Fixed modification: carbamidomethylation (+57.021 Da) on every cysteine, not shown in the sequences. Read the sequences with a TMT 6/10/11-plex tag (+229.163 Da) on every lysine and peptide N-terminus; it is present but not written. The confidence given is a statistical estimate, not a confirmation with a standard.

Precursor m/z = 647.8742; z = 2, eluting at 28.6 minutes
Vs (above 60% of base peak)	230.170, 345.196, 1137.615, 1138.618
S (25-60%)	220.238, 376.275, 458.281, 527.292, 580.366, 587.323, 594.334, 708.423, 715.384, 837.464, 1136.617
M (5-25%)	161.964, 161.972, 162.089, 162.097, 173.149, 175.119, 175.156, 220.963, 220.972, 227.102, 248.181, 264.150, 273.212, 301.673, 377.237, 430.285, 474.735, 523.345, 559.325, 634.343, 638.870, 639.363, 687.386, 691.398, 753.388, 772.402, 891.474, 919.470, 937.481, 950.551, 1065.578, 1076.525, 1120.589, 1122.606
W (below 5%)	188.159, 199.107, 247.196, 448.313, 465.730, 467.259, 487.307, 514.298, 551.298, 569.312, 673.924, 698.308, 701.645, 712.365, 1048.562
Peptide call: DIEQGFK
P(correct): 0.99
Mods: only the fixed ones | Chemical formula: C53[13C]8H97N11[15N]2O17 | Calculated mass: 1293.7334 Da | Intensity explained: 55% | Cleavages seen: 6 of 6 | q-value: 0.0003 | Precursor neutral mass: 1293.734 Da | Order not shown by the fragments: none
Peaks accounted for: [(230.170, "whole tag"), (345.196, "b1"), (376.275, "y1"), (430.285, "a2"), (458.281, "b2"), (523.345, "y2"), (559.325, "a3"), (569.312, "b3-H2O"), (580.366, "y3"), (587.323, "b3"), (638.870, "precursor-H2O++"), (639.363, "precursor-NH3++"), (687.386, "a4"), (691.398, "y4-NH3"), (708.423, "y4"), (715.384, "b4"), (772.402, "b5"), (837.464, "y5"), (891.474, "a6"), (919.470, "b6"), (950.551, "y6")]
Another precursor seems to contribute: SLGM[Oxidation]EQGAGLPEPPSAR [z=3] - y1 175.119, b3 487.307, y5 527.292, b4 634.343, y7 753.388, b9 1076.525

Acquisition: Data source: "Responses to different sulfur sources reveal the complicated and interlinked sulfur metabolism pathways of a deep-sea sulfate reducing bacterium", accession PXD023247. The sample derives from Oceanidesulfovibrio marinus. Sample details: run type: fraction series; strain: CS1; material: cells. Proteins were cut into peptides with trypsin. Recorded with HCD fragmentation (instrument: Q Exactive Plus).